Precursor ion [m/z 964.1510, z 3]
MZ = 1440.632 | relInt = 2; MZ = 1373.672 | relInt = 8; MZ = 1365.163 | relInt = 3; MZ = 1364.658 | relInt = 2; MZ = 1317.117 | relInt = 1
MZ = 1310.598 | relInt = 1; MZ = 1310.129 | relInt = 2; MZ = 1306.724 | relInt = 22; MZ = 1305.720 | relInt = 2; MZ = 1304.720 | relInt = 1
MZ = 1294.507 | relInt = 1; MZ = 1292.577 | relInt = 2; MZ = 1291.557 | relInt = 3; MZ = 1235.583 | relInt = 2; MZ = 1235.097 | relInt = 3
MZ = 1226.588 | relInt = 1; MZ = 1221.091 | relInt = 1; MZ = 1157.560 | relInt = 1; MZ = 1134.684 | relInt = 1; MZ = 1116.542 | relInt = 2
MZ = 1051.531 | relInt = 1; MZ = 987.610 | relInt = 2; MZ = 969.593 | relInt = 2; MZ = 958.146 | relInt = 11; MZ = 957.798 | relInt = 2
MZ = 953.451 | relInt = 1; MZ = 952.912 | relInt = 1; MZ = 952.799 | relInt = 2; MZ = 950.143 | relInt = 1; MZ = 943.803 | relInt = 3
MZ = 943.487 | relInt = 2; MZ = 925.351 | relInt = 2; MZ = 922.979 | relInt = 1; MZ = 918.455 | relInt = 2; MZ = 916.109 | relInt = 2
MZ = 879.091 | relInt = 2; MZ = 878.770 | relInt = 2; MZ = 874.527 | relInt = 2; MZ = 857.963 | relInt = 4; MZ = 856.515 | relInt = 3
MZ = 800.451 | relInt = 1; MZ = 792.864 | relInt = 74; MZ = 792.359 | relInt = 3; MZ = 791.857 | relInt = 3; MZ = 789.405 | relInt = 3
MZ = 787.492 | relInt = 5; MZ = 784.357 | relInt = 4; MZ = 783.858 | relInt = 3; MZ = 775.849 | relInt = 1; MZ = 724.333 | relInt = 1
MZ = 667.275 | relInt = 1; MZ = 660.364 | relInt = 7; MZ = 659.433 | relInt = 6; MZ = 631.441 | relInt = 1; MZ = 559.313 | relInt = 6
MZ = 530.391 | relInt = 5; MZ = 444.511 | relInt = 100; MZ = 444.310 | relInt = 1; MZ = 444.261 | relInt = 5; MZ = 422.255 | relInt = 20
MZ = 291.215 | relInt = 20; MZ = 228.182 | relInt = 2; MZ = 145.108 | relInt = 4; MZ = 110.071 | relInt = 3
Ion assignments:
- 291.215: y_1
- 422.255: y_2
- 559.313: y_3
- 660.364: y_4
- 789.405: y_5
- 918.455: y_6
- 1291.557: y_9
- 724.333: y_10²⁺
- 792.864: y_11²⁺
- 1317.117: y_19²⁺
- 530.391: b_2
- 659.433: b_3
- 787.492: b_4
- 874.527: b_5
- 987.610: b_6
- 1134.684: b_7
- 1306.724: b_9
- 800.451: b_11²⁺
- 857.963: b_12²⁺
- 1051.531: b_15²⁺
- 1235.097: b_18²⁺
- 783.858: y_11-H2O²⁺
- 784.357: y_11-NH3²⁺
- 856.515: b_5-H2O
- 969.593: b_6-H2O
- 1157.560: b_17-H2O²⁺
- 1226.588: b_18-NH3²⁺
- 631.441: a_3
- 958.146: parent-H2O³⁺
- 110.071: imm. H
- 145.108: whole tag
- 1235.583: b_18²⁺ iso1
- 1292.577: y_9 iso1
Best match: [iTRAQ4plex]-LK[iTRAQ4plex]EQSIFGDHRDEEEETHMK[iTRAQ4plex] - 99%
Mods: an iTRAQ 4-plex tag on the N-terminus, an iTRAQ 4-plex tag on K2 and an iTRAQ 4-plex tag on K20; Elemental formula: C115[13C]9H196N33[15N]3O41S; Calculated mass: 2889.4292 Da; Error: +0.7 ppm; Intensity explained: 58%; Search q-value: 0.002; Source protein: Drebrin (DBN1, Q16643); Location: 251-270; Taxon: Homo sapiens; Neutral mass: 2889.431 Da

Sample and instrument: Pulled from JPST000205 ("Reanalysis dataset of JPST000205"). The sample originates from Homo sapiens. Recorded for this sample: strain: HCT116; material: cells; health: colorectal cancer; itraq mix: metastatic clone (116, 117) vs non-metastatic parent clone (114, 115). The peptides result from digestion with trypsin. The peptides were measured on LTQ Orbitrap Velos.